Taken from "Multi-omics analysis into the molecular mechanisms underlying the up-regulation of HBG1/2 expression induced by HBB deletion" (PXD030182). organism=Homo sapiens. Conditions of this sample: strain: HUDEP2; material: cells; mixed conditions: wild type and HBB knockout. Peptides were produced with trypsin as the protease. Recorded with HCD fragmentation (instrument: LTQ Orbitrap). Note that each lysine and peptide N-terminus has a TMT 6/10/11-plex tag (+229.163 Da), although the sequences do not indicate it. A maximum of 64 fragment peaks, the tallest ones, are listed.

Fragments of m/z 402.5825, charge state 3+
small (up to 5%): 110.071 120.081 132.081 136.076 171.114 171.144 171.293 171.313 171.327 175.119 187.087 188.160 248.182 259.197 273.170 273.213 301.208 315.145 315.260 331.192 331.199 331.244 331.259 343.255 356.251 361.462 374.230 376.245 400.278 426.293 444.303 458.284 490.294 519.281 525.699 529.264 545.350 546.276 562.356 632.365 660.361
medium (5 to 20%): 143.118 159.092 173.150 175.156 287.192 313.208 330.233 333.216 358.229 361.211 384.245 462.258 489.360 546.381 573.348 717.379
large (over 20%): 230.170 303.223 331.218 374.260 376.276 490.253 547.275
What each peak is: 230.17 intact tag; 330.23 y4 2+; 333.22 a1; 361.21 b1; 376.28 y1; 462.26 a2; 489.36 y2; 490.25 b2; 519.28 a3; 529.26 b3-H2O; 546.38 y3; 547.28 b3; 632.37 a4; 660.36 b4; 717.38 b5
Candidate: MEGIGLK [firm]
Mods: only the fixed ones | Formula: C48[13C]8H98N10[15N]2O14S | Explained intensity: 42% | Cleavages seen: 6 of 6 | Organism: Homo sapiens | Observed mass: 1204.726 Da